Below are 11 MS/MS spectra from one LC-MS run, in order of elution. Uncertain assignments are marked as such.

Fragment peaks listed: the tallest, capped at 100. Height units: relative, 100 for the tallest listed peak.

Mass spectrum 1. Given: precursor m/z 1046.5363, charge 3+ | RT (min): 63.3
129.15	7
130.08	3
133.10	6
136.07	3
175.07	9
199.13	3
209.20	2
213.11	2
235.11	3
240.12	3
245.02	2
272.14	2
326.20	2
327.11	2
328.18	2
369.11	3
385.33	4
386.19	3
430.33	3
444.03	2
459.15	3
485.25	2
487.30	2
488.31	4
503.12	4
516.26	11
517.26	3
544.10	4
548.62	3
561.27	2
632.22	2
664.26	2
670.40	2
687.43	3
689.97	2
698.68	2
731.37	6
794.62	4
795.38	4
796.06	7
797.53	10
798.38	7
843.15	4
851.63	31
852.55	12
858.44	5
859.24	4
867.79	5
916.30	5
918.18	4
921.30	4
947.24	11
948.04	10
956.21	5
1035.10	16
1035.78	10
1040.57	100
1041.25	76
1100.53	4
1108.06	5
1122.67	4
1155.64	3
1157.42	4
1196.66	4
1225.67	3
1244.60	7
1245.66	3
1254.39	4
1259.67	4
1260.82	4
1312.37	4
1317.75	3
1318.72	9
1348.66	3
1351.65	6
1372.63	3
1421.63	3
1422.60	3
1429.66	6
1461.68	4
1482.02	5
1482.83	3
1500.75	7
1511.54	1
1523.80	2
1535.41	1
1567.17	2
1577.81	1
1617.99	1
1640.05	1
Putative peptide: QQEVFDLIRDHISQTGMPPTRAEIAQR selected as M+1
Assignment confidence: 80%
Runners-up: QQEVFDLIRDHISQTGMPPTRAEIAQ(deam)R, probability 10%
Deamidation and a 13C precursor both add about 1 Da.
Labelled peaks under the best match:
175.07 y1
240.12 b2-NH3
369.11 b3-NH3
485.25 b4
487.30 y4
687.43 y6
797.53 y21^3
947.24 y17^2
1040.57 p-H2O^3
1041.25 y9
1225.67 b21^2
1244.60 b10
1245.66 b10+i

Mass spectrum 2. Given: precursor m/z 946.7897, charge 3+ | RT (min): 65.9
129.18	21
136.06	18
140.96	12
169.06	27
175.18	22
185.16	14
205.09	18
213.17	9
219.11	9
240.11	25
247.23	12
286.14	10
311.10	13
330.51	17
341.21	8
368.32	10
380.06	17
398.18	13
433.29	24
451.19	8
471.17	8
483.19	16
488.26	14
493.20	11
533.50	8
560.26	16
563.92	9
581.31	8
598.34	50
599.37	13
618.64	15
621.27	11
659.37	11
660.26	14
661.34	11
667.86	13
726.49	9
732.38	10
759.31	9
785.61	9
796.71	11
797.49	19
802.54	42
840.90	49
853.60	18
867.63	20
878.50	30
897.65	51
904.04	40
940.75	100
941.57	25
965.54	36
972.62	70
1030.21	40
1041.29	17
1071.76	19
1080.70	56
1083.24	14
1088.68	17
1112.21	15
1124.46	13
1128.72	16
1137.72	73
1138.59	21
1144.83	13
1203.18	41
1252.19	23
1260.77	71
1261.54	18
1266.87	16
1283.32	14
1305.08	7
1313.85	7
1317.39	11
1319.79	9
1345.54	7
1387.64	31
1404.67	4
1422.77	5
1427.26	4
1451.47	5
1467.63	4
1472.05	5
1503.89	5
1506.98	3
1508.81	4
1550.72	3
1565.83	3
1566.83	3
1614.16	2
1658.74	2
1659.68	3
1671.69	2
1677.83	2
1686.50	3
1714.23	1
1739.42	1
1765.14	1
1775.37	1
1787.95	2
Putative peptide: FGIDMNTDHTLEEVGKQFDVTRER selected as M+1
Assignment confidence: 99%
Calculated monoisotopic mass: 2836.3450 Da
Order taken from the database: L11-E12, Q17-E23
Labelled peaks:
175.18 y1
205.09 b2
286.14 y2-H2O
433.29 b4
618.64 y10^2
660.26 y5 or b6-H2O
667.86 y11^2
732.38 y12^2
840.90 y21^3
853.60 y14^2
878.50 y22^3
897.65 y23^3
904.04 y15^2
940.75 p-H2O^3
972.62 y16^2
1030.21 y17^2
1071.76 y18-H2O^2
1080.70 y18^2
1128.72 y19-H2O^2
1137.72 y19^2
1203.18 y20^2
1260.77 y21^2
1317.39 y22^2
1345.54 y23^2
1503.89 b13
1659.68 b15
1787.95 b16

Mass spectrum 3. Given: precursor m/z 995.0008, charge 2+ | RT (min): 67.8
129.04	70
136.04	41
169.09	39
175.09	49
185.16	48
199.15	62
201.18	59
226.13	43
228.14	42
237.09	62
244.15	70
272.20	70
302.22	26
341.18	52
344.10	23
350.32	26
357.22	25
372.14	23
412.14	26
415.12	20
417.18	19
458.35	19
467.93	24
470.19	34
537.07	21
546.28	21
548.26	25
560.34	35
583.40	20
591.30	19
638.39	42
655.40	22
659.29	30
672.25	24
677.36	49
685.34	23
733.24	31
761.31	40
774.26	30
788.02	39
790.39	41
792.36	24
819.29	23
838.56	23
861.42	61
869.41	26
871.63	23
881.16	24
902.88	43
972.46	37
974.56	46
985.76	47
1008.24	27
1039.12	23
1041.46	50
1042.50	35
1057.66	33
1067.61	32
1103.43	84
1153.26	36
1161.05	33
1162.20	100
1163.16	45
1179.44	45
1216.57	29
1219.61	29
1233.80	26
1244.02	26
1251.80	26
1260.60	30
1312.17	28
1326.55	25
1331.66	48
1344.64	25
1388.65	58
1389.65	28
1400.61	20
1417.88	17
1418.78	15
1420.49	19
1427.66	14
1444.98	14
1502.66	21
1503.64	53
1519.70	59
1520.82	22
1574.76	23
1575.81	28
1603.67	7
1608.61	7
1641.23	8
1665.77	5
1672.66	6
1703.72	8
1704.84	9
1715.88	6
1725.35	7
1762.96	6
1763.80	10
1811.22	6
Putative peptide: ALTEAN(deam)GDIELAIENMRK
Assignment confidence: 90%
Calculated monoisotopic mass: 1987.9885 Da
Order taken from the database: A1-L2, N15-K18
Labelled peaks:
129.04 y1-H2O
185.16 b2
415.12 b4
417.18 y3-NH3
548.26 y4
677.36 y5
788.02 y14^2
790.39 y6
861.42 y7
869.41 b9-NH3
902.88 y16^2
974.56 y8
985.76 p-H2O^2
1103.43 y9
1216.57 y10
1331.66 y11
1388.65 y12
1389.65 y12+i
1503.64 y13
1574.76 y14
1703.72 y15
1704.84 y15+i

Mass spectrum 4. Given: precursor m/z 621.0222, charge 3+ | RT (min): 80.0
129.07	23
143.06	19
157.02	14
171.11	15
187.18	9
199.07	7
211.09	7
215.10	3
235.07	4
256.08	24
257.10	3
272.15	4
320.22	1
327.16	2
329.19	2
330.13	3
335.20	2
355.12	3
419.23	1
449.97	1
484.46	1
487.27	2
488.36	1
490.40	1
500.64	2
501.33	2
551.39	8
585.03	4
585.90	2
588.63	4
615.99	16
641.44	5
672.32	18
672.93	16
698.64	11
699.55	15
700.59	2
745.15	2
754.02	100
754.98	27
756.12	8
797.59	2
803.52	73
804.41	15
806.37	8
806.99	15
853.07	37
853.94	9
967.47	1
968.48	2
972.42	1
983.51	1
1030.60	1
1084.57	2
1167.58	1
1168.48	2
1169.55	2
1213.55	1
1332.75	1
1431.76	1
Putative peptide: unidentified

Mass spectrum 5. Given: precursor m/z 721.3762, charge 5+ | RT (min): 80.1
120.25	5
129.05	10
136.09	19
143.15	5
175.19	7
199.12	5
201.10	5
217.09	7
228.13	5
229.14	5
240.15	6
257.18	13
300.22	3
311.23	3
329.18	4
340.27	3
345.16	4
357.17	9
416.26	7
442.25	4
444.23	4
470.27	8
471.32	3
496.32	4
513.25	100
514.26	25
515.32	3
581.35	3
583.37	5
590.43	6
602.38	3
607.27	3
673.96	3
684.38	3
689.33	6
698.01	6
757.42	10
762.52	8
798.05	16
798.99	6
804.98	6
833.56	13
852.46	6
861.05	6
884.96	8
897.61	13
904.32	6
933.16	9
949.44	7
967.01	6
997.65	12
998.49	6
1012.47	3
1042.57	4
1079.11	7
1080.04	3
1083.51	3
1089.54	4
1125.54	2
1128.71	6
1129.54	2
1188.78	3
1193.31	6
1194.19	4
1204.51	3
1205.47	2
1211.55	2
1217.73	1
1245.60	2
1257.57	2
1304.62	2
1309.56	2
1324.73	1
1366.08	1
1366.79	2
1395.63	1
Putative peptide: GAVEIIFKGHQDVEAAQAEYVEKFANPFPAAVR selected as M+1
Assignment confidence: 99%
Calculated monoisotopic mass: 3600.8365 Da
Source protein: Propionyl-CoA carboxylase beta chain, mitochondrial (Pccb, Q99MN9)
Order taken from the database: G1-A2, F7-V13, Q17-A18, F24-N26, P27-F28, A31-V32
Labelled peaks:
129.05 b2
136.09 Imm-Y
175.19 y1
228.13 b3
257.18 y2-NH3 or y5^2
329.18 a4
345.16 y3
357.17 b4
416.26 y4
442.25 a5
470.27 b5
471.32 b5+i
496.32 y5-NH3
513.25 y5
514.26 y5+i
583.37 b6
673.96 y12^2
698.01 b13^2
757.42 y7
762.52 b14^2
798.05 b15^2
804.98 y14^2
833.56 b16^2
897.61 b17^2 or b9-H2O
933.16 b18^2
997.65 b19^2
1079.11 b20^2
1089.54 y10
1128.71 b21^2
1193.31 b22^2
1217.73 y11

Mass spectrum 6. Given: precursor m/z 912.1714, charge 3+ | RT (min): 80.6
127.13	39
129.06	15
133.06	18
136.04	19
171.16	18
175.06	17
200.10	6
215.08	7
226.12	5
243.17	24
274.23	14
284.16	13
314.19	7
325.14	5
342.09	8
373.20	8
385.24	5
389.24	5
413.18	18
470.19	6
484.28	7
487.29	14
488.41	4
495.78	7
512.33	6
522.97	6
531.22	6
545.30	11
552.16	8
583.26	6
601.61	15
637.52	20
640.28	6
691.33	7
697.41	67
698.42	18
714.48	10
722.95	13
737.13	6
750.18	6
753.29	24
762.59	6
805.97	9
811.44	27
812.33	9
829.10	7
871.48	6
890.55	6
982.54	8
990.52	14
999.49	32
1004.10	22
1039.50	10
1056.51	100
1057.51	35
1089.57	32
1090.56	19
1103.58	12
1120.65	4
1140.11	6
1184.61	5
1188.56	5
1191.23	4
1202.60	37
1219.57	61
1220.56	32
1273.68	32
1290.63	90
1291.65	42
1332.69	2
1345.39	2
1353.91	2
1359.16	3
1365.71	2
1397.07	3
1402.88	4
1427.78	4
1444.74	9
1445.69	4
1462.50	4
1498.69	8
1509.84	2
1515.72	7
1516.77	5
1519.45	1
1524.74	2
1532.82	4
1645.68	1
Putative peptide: AVLEVAGVHNVLAK(carb)AYGSTNPINVVR
Assignment confidence: 90%
Calculated monoisotopic mass: 2733.4926 Da
Order taken from the database: A1-V2, A6-G7, V8-N10, S18-T19, P21-I22
Labelled peaks:
136.04 Imm-Y
171.16 b2
175.06 y1
274.23 y2
284.16 b3
373.20 y3
385.24 a4
413.18 b4
470.19 y4-NH3
484.28 a5
487.29 y4
488.41 y4+i
495.78 b10^2
512.33 b5
545.30 b11^2
637.52 b13^2
640.28 b7
697.41 y6
698.42 y6+i
722.95 b14^2
811.44 y7
812.33 y7+i
982.54 y9-NH3
990.52 b10
999.49 y9
1056.51 y10
1057.51 y10+i
1089.57 b11
1090.56 b11+i
1103.58 y21-NH3^2 or y21-H2O^2
1184.61 b12-H2O
1202.60 b12
1219.57 y11
1220.56 y11+i
1273.68 b13
1290.63 y12
1291.65 y12+i
1427.78 b14-NH3
1444.74 b14
1445.69 b14+i
1532.82 y14

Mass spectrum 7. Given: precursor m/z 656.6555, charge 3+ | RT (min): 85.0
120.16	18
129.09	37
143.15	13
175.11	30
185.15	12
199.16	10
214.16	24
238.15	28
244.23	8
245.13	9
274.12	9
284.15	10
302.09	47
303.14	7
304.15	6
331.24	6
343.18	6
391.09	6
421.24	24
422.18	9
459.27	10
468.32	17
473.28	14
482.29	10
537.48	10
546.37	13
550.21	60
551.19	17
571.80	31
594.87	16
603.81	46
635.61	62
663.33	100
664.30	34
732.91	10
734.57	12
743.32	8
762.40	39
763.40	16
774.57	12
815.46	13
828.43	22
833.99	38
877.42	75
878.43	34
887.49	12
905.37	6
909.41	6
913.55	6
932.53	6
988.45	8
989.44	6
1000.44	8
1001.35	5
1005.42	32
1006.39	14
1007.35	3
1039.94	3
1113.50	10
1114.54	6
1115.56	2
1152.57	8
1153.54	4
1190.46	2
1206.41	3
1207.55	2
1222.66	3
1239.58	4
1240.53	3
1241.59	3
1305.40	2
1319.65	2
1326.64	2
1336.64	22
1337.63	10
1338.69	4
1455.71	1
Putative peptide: (fo)-METNKPSFQDVLEFVR
Assignment confidence: 70%
Runners-up: another sequence or form, probability 30%
Labelled peaks:
120.16 Imm-F
175.11 y1
274.12 y2
421.24 y3
422.18 y3+i
473.28 b8-H2O^2
482.29 b8^2
537.48 b9-H2O^2
546.37 b9^2
550.21 y4
551.19 y4+i
594.87 b10-H2O^2
603.81 b10^2 or y15^3
663.33 y5
664.30 y5+i
732.91 y12^2
762.40 y6
763.40 y6+i
774.57 b13^2
877.42 y7
878.43 y7+i
905.37 y15^2
988.45 y8-NH3
989.44 y8-NH3+i
1005.42 y8
1006.39 y8+i
1152.57 y9
1153.54 y9+i
1206.41 b10
1207.55 b10+i
1222.66 y10-NH3
1239.58 y10
1240.53 y10+i
1305.40 b11
1336.64 y11
1337.63 y11+i

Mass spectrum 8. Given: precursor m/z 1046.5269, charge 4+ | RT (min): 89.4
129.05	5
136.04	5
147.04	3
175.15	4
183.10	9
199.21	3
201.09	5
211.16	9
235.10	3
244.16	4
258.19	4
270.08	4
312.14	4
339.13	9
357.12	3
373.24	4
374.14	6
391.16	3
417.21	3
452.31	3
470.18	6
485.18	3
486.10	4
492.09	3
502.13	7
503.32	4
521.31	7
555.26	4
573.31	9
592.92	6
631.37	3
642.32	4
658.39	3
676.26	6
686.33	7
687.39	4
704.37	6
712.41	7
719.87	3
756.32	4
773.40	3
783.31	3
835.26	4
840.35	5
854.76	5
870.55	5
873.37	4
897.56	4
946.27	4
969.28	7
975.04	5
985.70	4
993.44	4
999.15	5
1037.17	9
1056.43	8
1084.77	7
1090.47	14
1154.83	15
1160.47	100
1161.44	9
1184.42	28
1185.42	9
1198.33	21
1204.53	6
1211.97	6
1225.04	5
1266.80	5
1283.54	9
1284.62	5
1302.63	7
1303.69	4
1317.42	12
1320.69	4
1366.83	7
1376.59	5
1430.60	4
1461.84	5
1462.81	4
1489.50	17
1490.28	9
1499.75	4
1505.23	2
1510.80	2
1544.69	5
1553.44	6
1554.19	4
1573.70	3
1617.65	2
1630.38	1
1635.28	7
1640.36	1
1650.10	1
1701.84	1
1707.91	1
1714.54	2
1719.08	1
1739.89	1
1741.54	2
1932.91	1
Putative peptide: VGLSFSLPIYQGGMVNSQVK(carb)QAQYNFVGASEQLESAHR
Assignment confidence: 70%
Runners-up: another sequence or form, probability 30%
Labelled peaks:
129.05 a2
136.04 Imm-Y
175.15 y1
270.08 b3
312.14 y2
339.13 b4-H2O
357.12 b4
470.18 y4
485.18 y8^2
486.10 b5-H2O
573.31 b6-H2O
642.32 y12^2
686.33 b7-H2O
687.39 b7-H2O+i
704.37 b7
712.41 y6
783.31 b8-H2O
840.35 y7
969.28 y8
1056.43 y9
1090.47 y29^3
1154.83 y31-H2O^3 or y31-NH3^3
1160.47 y31^3
1184.42 y11
1185.42 y11+i
1198.33 y32^3
1283.54 y12
1284.62 y12+i
1302.63 b13-NH3
1303.69 b13-NH3+i
1317.42 y23^2
1430.60 y13
1489.50 y27^2
1544.69 y14
1635.28 y29^2

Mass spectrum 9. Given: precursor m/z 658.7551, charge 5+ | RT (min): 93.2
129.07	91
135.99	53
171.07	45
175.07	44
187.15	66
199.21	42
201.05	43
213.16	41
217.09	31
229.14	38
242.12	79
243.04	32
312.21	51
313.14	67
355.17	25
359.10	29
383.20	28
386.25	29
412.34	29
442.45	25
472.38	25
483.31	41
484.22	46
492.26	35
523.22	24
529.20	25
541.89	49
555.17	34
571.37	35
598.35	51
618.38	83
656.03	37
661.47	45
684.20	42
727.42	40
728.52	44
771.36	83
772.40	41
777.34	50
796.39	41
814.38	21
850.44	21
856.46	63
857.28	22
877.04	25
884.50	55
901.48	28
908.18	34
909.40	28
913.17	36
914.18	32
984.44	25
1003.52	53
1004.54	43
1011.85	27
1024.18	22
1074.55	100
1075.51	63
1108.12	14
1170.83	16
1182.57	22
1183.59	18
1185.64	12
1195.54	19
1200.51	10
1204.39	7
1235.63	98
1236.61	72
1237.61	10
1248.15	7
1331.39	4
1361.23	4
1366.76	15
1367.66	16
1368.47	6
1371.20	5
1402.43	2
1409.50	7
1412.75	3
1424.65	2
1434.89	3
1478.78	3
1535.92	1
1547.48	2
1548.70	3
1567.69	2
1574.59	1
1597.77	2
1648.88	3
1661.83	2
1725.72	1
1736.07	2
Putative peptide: ARGAQATDIVVLVVAADDGVMPQTIEAIQHAK selected as M+2
Assignment confidence: 98%
Calculated monoisotopic mass: 3286.7344 Da
Order taken from the database: A1-Q5, T7-D8, V13-A16, D17-V20, P22-I25, E26-I28, A31-K32
Labelled peaks:
129.07 y1-H2O
355.17 y3
386.25 b8^2
483.31 y4
484.22 b5
492.26 b10^2
541.89 b11^2
555.17 b6
598.35 b12^2
618.38 y11^2
771.36 b8
772.40 b8+i
796.39 y7
877.04 y16^2
884.50 b9
1024.18 b30^3
1195.54 b12
1235.63 y11
1236.61 y11+i
1366.76 y12
1367.66 y26^2
1535.92 b16

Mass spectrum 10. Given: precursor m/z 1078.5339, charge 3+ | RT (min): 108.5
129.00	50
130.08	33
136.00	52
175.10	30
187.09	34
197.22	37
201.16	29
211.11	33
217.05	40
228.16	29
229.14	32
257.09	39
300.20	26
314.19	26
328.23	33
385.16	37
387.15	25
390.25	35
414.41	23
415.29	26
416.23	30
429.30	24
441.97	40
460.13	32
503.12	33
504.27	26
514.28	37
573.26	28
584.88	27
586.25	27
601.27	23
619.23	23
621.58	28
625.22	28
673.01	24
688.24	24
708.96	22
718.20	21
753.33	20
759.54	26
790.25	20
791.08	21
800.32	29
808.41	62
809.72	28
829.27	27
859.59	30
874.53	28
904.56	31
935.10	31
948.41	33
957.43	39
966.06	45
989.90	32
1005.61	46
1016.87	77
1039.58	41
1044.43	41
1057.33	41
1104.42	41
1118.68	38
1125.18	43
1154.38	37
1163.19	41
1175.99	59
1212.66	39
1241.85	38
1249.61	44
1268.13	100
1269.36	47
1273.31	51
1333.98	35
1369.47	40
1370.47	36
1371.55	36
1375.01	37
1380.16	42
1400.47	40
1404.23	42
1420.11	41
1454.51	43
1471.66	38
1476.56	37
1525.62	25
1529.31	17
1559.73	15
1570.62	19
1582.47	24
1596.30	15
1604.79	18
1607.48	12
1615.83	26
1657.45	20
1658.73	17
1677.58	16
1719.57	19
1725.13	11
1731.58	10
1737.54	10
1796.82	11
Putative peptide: AANAFDVDGETAAMLVSVAMN(deam)DDQPIAVLKR
Assignment confidence: 95%
Calculated monoisotopic mass: 3232.5744 Da
Order taken from the database: A1-N3, A4-F5, D6-V7, D8-M14, L15-V16, M20-N21, D23-P25, A27-V28, L29-K30
Labelled peaks:
175.10 y1
257.09 b3
416.23 y3
586.25 y5
829.27 y15^2
935.10 y17^2
1039.58 y9
1154.38 y10
1268.13 b25^2
1273.31 y24^2
1380.16 y26^2
1400.47 y12
1471.66 y13
1570.62 y14
1657.45 y15

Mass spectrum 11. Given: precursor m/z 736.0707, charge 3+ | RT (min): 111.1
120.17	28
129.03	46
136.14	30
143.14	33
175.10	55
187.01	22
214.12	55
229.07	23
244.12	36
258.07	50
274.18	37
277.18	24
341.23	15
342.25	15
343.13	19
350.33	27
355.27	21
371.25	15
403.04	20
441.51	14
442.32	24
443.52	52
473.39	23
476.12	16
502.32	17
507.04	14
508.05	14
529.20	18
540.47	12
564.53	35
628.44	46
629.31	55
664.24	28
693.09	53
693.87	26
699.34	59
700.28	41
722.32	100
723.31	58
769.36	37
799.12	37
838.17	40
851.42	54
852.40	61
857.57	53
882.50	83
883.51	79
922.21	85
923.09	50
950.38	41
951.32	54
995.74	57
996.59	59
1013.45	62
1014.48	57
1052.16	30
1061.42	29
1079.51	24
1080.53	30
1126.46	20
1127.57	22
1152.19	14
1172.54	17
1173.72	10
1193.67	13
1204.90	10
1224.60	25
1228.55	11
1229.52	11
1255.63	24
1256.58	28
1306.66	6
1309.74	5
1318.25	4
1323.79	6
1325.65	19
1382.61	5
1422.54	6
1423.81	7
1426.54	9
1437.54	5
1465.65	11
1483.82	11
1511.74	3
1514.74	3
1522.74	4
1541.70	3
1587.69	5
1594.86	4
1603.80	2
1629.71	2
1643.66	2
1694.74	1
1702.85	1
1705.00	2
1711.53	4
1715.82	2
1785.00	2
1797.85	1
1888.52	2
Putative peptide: TVVREAIIMLEVEGYVEVR selected as M+1
Assignment confidence: 99%
Calculated monoisotopic mass: 2204.1875 Da
Order taken from the database: T1-R4, E5-I7, G14-Y15
Labelled peaks:
136.14 Imm-Y
175.10 y1
229.07 b4^2
274.18 y2
403.04 y3
502.32 y4
540.47 y9^2
628.44 b11^2
722.32 y6
723.31 y6+i
769.36 b7
851.42 y7
852.40 b15^2
882.50 b8
950.38 y8
1013.45 b9
1079.51 y9
1255.63 b11
1306.66 y11-NH3
1323.79 y11
1483.82 b13
1522.74 b14-H2O
1785.00 b16-H2O

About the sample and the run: Peptides were produced with trypsin as the protease. Instrument: Orbitrap Fusion (fragmentation by HCD). Fragment tolerance: 0.5 m/z.